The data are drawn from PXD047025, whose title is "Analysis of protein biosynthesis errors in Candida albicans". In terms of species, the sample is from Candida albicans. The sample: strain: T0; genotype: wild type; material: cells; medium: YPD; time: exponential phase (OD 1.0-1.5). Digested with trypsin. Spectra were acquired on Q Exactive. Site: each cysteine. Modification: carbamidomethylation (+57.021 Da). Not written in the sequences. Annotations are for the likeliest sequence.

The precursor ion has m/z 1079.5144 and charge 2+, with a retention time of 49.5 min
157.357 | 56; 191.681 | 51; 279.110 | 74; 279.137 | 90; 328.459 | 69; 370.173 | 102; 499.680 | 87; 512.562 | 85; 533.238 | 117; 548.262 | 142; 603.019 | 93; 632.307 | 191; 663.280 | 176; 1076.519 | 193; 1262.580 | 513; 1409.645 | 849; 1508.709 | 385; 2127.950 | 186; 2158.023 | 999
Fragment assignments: 370.173 [b5-H2O]; 533.238 [b6-H2O]; 548.262 [y4]; 632.307 [b7-H2O]; 663.280 [y5]; 1076.519 [y9]; 1262.580 [y11]; 1409.645 [y12]; 1508.709 [y13]; 2158.023 [precursor]
Likeliest peptide: SAAGTYVVFGEAKVDDMNQR [90%]
Modifications: none
Chemical formula: C92H144N26O32S
Explained intensity: 82%
Bonds covered: 6 of 19
Source protein: Nascent polypeptide-associated complex subunit alpha (EGD2, Q5ANP2)
Residues: 60-79
Order not fixed by the main ion series: S1-V7, G10-E11, A12-D15, M17-R20